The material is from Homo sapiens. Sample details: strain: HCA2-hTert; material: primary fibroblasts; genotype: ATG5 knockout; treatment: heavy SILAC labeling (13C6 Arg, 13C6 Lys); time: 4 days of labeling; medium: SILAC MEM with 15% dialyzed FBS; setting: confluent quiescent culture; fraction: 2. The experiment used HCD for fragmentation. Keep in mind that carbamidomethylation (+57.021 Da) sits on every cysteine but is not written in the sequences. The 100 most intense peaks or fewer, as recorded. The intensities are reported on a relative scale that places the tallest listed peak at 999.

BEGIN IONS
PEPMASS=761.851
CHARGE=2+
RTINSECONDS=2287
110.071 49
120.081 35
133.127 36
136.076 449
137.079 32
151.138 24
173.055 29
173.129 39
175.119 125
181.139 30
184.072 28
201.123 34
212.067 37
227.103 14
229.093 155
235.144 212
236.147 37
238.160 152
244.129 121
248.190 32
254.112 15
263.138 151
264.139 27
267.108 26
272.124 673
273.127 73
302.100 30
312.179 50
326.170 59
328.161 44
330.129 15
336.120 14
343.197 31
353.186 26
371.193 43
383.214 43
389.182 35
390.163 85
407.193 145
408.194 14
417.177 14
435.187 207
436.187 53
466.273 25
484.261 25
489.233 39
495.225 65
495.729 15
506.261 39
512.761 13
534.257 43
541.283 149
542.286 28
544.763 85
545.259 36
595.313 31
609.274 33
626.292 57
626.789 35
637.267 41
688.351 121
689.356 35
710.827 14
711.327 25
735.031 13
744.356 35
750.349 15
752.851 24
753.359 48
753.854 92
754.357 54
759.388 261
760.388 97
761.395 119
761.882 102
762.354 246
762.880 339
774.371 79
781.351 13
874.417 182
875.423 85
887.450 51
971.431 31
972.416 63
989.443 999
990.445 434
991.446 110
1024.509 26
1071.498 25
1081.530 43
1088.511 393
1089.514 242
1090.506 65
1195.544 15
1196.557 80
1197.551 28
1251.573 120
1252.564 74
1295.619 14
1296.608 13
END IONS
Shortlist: {"GDVYVN(deam)DAFGTAHR": "99%"}
Modified residues: deamidation on N6; Formula: C66H95N19O23; Intensity explained: 70%
Fragment assignments: 989.443 is y9, 272.124 is b3, 136.076 is Imm-Y, 990.445 is y9 M+1, 1088.511 is y10, 759.388 is y7, 1089.514 is y10 M+1, 235.144 is internal VY-CO, 435.187 is b4, 874.417 is y8, 263.138 is internal VY, 541.283 is y5, 407.193 is a4, 175.119 is y1, 244.129 is a3, 688.351 is y6, 1251.573 is y11, 991.446 is y9 M+2, 760.388 is y7 M+1, 875.423 is y8 M+1, 544.763 is y10++, 273.127 is b3 M+1, 495.225 is y9++, 972.416 is y9-NH3, 626.292 is y11++, 436.187 is b4 M+1, 312.179 is y2, 110.071 is Imm-H, 371.193 is y7-H2O++, 383.214 is y3, 534.257 is b5, 506.261 is a5, 236.147 is internal VY-CO M+1, 545.259 is y10++ M+1, 689.356 is y6 M+1, 120.081 is Imm-F, 626.789 is y11++ M+1, 137.079 is Imm-Y M+1, 971.431 is y9-H2O, 302.100 is internal N(deam)DA, 173.055 is b2, 542.286 is y5 M+1, 264.139 is internal VY M+1, 484.261 is y4, 752.851 is p-H2O++, 495.729 is y9++ M+1, 254.112 is b3-H2O, 330.129 is internal VN(deam)D, 408.194 is a4 M+1, 417.177 is b4-H2O